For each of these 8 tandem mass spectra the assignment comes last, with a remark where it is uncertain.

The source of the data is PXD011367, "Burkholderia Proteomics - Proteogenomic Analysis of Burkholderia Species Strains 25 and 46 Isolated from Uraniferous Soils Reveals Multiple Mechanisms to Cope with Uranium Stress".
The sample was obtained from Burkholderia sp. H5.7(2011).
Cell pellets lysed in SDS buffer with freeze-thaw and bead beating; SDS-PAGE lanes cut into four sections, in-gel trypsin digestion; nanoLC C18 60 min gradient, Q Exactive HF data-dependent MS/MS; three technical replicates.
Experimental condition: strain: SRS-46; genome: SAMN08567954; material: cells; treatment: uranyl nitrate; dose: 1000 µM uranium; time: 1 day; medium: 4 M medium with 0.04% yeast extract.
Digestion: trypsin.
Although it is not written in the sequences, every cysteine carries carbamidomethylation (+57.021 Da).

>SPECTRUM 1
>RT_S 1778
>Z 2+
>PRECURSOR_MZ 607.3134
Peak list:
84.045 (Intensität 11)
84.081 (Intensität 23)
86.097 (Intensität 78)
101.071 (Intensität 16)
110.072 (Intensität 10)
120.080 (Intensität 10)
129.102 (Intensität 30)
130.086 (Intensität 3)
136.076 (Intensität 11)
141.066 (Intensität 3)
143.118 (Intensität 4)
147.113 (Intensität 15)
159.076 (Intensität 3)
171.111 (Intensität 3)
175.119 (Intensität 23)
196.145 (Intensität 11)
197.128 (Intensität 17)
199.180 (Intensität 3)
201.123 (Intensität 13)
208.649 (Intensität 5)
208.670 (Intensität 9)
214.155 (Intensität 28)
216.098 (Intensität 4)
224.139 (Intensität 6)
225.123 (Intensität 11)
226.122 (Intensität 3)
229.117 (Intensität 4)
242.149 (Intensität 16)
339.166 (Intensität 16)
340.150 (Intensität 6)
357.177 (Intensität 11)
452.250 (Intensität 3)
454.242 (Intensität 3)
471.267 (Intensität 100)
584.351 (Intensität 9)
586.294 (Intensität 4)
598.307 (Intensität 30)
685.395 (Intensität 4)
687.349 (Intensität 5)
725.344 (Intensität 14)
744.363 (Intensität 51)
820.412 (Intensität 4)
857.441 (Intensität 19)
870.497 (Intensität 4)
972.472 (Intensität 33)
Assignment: QLDLGTDPQAR 99%
Annotation: 175.119 y1; 471.267 y4; 586.294 y5; 687.349 y6; 744.363 y7; 857.441 y8; 972.472 y9; 242.149 b2; 357.177 b3; 454.242 y4-NH3; 224.139 b2-H2O; 225.123 b2-NH3; 339.166 b3-H2O; 340.150 b3-NH3; 452.250 b4-H2O; 725.344 b7-H2O; 101.071 a1; 214.155 a2; 598.307 precursor-H2O²⁺; 141.066 internal GT-H2O; 143.118 internal LG-CO; 159.076 internal GT; 171.111 internal LG; 201.123 internal LD-CO; 229.117 internal LD; 84.045 Q-NH3 immonium; 86.097 L/I immonium

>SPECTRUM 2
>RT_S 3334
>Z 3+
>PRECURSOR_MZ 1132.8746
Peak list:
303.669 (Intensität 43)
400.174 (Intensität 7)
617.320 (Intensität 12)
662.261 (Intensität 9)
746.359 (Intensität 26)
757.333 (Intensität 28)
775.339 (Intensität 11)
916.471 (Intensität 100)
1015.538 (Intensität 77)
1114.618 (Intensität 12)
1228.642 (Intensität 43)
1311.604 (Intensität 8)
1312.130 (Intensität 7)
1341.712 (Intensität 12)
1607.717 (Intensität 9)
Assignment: SSATAEDLPDASFAGQQESYLNVVGIEDVLDR 90%
Annotation: 617.320 y5; 746.359 y6; 916.471 y8; 1015.538 y9; 1114.618 y10; 1228.642 y11; 1341.712 y12; 1311.604 y24²⁺; 662.261 b7; 775.339 b8; 400.174 b5-H2O; 757.333 b8-H2O

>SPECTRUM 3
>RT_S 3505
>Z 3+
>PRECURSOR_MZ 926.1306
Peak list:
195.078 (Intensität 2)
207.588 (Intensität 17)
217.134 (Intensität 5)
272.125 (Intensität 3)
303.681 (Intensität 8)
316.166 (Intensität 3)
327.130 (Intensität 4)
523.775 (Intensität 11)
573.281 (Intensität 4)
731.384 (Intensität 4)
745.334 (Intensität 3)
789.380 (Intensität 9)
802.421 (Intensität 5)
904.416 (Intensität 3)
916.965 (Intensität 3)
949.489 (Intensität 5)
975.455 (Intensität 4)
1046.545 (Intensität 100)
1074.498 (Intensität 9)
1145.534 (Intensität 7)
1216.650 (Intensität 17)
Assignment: DVGFEQIDAVAGGETAGIPFAAWIADR 60%; else DVGFEQIDAVAGGETAGIPFAAWLADR 30%
The sequence fits with Ile and with Leu.
Annotation (top candidate): 731.384 y6; 802.421 y7; 949.489 y8; 1046.545 y9; 523.775 y9²⁺; 1216.650 y11; 272.125 b3; 789.380 b7; 904.416 b8; 316.166 internal PFA; 573.281 internal PFAAW

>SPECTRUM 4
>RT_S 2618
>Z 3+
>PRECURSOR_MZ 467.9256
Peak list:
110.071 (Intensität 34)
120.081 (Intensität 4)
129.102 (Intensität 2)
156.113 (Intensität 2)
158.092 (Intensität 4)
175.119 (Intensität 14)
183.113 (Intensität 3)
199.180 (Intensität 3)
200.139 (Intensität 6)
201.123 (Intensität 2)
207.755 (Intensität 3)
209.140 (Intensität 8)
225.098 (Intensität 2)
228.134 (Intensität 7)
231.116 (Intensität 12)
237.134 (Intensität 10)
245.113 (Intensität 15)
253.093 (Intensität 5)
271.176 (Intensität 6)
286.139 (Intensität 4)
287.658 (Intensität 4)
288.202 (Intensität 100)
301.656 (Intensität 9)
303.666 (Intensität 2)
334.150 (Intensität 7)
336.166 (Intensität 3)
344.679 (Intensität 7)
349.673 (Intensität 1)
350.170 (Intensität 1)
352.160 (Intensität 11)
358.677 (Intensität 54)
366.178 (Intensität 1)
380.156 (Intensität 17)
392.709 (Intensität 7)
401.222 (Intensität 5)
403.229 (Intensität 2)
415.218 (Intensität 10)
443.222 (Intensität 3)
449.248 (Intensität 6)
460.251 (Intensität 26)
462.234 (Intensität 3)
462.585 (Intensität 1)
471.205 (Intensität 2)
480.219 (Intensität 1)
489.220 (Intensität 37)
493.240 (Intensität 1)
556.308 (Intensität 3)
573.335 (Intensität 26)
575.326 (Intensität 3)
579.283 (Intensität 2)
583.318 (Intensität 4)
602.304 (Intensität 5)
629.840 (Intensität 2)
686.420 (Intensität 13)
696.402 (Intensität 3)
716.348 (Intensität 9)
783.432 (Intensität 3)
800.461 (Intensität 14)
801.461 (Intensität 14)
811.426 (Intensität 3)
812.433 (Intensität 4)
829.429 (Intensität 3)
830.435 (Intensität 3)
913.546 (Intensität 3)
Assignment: WFPIDGIERLR 80%; else another sequence or form 20%
Annotation: 175.119 y1; 288.202 y2; 686.420 y5; 334.150 b2; 716.348 b6; 829.429 b7; 158.092 y1-NH3; 271.176 y2-NH3; 811.426 b7-H2O; 286.139 internal IDG; 120.081 F immonium; 830.435 b7 isotope

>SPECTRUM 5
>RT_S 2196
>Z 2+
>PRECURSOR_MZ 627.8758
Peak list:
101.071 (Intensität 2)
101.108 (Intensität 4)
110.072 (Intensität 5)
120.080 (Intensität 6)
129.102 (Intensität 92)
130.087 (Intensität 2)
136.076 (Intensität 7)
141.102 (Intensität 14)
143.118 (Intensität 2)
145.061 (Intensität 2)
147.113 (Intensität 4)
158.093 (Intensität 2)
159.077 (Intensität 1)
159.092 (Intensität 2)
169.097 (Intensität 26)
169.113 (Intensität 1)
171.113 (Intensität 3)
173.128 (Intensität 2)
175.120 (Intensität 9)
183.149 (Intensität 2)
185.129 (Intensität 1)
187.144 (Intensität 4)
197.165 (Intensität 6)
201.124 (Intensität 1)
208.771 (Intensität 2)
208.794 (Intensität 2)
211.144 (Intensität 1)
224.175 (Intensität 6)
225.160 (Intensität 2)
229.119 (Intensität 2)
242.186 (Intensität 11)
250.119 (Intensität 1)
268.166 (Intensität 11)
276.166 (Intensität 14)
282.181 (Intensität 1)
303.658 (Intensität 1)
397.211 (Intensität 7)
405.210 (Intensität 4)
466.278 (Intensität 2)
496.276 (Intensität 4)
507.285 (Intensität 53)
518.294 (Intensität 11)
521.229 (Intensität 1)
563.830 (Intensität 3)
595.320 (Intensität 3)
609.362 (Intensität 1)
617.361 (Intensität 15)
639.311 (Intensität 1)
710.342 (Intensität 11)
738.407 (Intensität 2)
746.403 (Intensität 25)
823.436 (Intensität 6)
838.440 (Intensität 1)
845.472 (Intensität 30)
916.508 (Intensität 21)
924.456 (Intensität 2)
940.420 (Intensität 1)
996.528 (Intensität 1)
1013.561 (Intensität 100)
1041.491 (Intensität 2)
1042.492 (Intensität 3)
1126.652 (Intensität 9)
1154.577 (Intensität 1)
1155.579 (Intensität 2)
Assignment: KLPAVEVLETR 99%
Annotation: 175.120 y1; 276.166 y2; 405.210 y3; 518.294 y4; 617.361 y5; 746.403 y6; 845.472 y7; 916.508 y8; 1013.561 y9; 507.285 y9²⁺; 1126.652 y10; 563.830 y10²⁺; 242.186 b2; 158.093 y1-NH3; 996.528 y9-NH3; 224.175 b2-H2O; 225.160 b2-NH3; 101.108 a1; 141.102 internal PA-CO; 143.118 internal AV-CO; 169.097 internal PA; 171.113 internal AV; 183.149 internal LP-CO; 201.124 internal VE-CO; 211.144 internal LP; 229.119 internal VE; 268.166 internal PAV; 282.181 internal LPA; 397.211 internal PAVE; 496.276 internal PAVEV; 609.362 internal PAVEVL

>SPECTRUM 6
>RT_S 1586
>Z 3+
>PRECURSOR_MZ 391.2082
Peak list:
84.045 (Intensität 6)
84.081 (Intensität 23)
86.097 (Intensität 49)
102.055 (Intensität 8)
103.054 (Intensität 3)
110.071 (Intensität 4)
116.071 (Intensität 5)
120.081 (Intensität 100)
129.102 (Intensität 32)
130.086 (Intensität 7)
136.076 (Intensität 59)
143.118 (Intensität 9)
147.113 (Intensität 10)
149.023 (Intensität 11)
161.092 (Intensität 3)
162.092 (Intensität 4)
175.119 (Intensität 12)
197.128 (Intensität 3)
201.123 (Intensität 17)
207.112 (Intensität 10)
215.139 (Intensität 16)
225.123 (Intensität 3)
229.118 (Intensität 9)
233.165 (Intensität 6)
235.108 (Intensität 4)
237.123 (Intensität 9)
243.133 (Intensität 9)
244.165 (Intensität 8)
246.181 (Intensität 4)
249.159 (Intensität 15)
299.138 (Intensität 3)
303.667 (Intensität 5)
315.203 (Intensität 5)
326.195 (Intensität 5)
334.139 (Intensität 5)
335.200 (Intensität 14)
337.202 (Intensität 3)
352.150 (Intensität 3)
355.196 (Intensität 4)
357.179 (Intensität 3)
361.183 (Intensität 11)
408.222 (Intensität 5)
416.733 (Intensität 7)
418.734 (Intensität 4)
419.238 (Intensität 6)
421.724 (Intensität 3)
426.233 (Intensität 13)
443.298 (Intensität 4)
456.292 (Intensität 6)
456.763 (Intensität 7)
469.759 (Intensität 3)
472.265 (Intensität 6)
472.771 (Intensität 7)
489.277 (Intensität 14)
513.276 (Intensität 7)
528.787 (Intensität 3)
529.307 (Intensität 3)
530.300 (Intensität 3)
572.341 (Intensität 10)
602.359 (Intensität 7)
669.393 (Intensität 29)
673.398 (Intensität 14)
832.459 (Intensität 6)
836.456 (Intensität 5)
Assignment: FSTYAIKGER 99%
Annotation: 175.119 y1; 361.183 y3; 489.277 y4; 602.359 y5; 673.398 y6; 337.202 y6²⁺; 836.456 y7; 418.734 y7²⁺; 235.108 b2; 207.112 a2; 334.139 internal STY-H2O; 352.150 internal STY; 84.045 E-H2O immonium; 84.081 K-NH3 immonium; 86.097 L/I immonium; 102.055 E immonium; 120.081 F immonium; 136.076 Y immonium
Apparently also in the isolation window: VELYPEKAPK, charge 3, m/z 391.89; its peaks: 147.113 y1; 229.118 b2; 244.165 y2; 315.203 y3; 443.298 y4; 572.341 y5; 669.393 y6; 832.459 y7

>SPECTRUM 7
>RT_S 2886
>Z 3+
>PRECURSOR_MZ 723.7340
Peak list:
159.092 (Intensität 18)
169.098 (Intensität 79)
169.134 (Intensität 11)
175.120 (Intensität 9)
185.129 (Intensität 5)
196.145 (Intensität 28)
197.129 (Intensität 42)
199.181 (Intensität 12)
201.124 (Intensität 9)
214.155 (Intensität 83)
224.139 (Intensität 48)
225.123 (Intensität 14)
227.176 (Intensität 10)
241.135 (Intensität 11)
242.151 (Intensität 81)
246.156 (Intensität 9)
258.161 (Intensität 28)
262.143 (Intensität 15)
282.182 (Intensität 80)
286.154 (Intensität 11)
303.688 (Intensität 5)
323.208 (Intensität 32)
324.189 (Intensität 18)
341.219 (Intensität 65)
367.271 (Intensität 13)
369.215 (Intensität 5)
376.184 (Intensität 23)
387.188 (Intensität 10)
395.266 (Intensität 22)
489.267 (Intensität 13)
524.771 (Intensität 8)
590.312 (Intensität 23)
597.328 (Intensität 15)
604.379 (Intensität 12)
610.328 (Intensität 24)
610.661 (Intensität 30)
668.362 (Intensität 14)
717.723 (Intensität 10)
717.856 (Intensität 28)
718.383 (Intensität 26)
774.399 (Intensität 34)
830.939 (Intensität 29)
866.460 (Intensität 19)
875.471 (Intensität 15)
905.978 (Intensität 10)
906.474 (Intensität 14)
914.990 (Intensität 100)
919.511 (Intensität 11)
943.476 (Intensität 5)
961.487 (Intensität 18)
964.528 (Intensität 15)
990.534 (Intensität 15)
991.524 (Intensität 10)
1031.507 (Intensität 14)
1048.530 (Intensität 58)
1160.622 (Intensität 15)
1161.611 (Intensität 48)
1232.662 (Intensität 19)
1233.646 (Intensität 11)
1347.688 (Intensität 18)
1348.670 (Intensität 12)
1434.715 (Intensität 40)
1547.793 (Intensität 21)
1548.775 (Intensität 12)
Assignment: QLVPAILSDALSENKTLNDK 99%
Annotation: 262.143 y2; 376.184 y3; 489.267 y4; 590.312 y5; 961.487 y8; 1048.530 y9; 524.771 y9²⁺; 1161.611 y10; 1232.662 y11; 1347.688 y12; 1434.715 y13; 717.856 y13²⁺; 1547.793 y14; 774.399 y14²⁺; 830.939 y15²⁺; 866.460 y16²⁺; 914.990 y17²⁺; 610.328 y17³⁺; 964.528 y18²⁺; 242.151 b2; 341.219 b3; 943.476 y8-H2O; 1031.507 y9-NH3; 905.978 y17-H2O²⁺; 906.474 y17-NH3²⁺; 224.139 b2-H2O; 225.123 b2-NH3; 323.208 b3-H2O; 324.189 b3-NH3; 604.379 b6-H2O; 919.511 b9-H2O; 214.155 a2; 717.723 precursor-H2O³⁺; 169.098 internal PA; 169.134 internal VP-CO; 185.129 internal AI; 197.129 internal VP; 199.181 internal IL-CO; 201.124 internal LS; 227.176 internal IL; 282.182 internal PAI; 387.188 internal LSDA; 395.266 internal PAIL; 597.328 internal PAILSD; 610.661 y17³⁺ isotope

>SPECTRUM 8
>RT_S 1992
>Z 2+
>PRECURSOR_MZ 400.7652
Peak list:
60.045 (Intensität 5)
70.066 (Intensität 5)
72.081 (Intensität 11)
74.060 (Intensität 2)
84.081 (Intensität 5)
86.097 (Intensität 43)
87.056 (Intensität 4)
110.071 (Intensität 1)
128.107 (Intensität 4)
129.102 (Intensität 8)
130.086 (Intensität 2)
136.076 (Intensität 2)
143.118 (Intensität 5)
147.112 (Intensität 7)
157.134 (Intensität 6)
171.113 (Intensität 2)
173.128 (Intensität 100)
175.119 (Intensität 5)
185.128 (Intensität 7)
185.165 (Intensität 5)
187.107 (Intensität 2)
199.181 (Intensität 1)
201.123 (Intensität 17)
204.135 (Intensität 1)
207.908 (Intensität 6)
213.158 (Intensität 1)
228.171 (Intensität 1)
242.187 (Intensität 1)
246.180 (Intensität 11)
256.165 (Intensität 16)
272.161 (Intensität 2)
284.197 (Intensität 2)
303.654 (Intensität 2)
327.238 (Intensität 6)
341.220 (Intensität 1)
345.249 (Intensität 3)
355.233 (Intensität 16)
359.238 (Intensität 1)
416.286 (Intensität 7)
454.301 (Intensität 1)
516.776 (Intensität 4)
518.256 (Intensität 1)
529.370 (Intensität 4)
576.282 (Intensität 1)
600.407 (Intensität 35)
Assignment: SIALAVVK 99%
Annotation: 147.112 y1; 246.180 y2; 345.249 y3; 416.286 y4; 529.370 y5; 600.407 y6; 201.123 b2; 272.161 b3; 129.102 y1-H2O; 130.086 y1-NH3; 228.171 y2-H2O; 327.238 y3-H2O; 60.045 a1; 173.128 a2; 143.118 internal AV-CO; 157.134 internal IA-CO; 171.113 internal AV; 185.128 internal IA; 256.165 internal ALA; 284.197 internal LAV; 355.233 internal ALAV; 72.081 V immonium; 84.081 K-NH3 immonium; 86.097 L/I immonium